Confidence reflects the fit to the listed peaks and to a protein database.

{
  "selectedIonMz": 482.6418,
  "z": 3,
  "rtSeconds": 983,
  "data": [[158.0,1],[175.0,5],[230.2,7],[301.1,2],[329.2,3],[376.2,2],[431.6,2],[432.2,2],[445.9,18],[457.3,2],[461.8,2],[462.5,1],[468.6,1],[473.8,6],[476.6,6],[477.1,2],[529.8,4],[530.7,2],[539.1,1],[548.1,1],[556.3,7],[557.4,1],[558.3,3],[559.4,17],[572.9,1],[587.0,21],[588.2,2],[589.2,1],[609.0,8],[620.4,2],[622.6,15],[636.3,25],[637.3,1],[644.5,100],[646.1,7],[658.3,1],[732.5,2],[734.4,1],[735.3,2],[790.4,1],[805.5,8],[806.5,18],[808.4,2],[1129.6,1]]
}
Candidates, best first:
* (tmt)-VGFK(tmt)PAGGVR (confident)
Modifications: a TMT 6/10/11-plex tag on the N-terminus and a TMT 6/10/11-plex tag on K4 | Formula: C61[13C]8H114N16[15N]2O15 | Error: +8.0 ppm | Explained intensity: 38% | Bonds covered: 7 of 9 | From protein: Deoxyribose-phosphate aldolase (deoC, Q8XB36) | Measured neutral mass: 1444.904 Da
Fragment matches:
| m/z | ion |
|---|---|
| 636.3 | b9^2 |
| 587.0 | b8^2 |
| 445.9 | b4^2 |
| 559.4 | y9^2 |
| 556.3 | y6 |
| 230.2 | y5^2 |
| 476.6 | precursor-H2O^3 |
| 175.0 | y1 |
| 529.8 | b6^2 |
| 558.3 | b7^2 |
| 329.2 | b1 |
| 301.1 | a1 |
| 557.4 | y6 M+1 |

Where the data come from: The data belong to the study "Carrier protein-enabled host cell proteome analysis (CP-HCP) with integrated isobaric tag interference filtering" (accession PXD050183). The origin of the sample is Escherichia coli. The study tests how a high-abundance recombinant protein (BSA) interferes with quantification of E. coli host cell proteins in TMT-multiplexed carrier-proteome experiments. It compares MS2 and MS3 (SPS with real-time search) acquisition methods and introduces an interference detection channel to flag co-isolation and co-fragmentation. Sample details: strain: DH5-alpha; material: cell lysate digest; medium: LB broth. The protease here was trypsin. Setup: Orbitrap Fusion, CID. Expect fragment mass errors of up to 0.5 m/z.